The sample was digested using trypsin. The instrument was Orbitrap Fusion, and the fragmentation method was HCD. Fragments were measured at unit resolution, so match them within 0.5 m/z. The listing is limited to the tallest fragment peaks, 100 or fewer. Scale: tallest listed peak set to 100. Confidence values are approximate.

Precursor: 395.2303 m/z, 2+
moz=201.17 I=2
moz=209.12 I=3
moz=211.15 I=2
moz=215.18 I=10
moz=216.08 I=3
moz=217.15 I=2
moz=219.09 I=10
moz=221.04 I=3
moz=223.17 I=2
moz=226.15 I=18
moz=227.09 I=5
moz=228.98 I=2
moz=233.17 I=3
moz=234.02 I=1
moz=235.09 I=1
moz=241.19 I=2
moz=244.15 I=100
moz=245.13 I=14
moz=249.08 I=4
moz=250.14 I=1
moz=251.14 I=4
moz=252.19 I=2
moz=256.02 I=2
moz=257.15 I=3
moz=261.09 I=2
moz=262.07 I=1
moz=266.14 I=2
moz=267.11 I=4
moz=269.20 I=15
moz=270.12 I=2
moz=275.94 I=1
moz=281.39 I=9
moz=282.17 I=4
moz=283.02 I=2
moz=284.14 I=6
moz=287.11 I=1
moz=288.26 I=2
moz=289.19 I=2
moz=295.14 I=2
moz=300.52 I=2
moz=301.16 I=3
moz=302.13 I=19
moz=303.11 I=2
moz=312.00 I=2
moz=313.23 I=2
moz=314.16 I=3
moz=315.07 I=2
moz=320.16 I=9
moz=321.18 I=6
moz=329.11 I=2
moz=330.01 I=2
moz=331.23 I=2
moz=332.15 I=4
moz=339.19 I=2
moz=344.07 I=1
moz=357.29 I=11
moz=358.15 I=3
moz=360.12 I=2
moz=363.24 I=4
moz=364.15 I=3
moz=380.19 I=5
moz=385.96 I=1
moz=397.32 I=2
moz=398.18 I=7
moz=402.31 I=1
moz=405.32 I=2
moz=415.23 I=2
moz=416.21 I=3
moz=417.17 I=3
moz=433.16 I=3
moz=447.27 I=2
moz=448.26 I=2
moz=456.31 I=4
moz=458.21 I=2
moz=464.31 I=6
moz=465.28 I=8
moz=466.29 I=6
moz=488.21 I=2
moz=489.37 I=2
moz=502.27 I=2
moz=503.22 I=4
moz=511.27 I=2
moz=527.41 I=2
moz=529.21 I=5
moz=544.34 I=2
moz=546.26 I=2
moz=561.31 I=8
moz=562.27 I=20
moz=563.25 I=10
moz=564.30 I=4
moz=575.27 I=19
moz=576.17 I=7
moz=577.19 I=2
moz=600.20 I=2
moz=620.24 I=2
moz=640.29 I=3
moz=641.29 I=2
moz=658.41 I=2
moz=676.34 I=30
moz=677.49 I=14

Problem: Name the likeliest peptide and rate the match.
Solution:
1) ITSMLPK (0.99)

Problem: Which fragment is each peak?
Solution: b2 (215.18) | y2-H2O (226.15) | y2 (244.15) | b3-H2O (284.14) | b3 (302.13) | y3 (357.29) | y3+i (358.15) | b4 (433.16) | y4 (488.21) | y5 (575.27) | y5+i (576.17) | y6 (676.34) | y6+i (677.49)

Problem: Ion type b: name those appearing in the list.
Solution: b2, b3 and b4.

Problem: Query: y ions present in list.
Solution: y2, y3, y4, y5 and y6.

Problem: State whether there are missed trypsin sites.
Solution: No.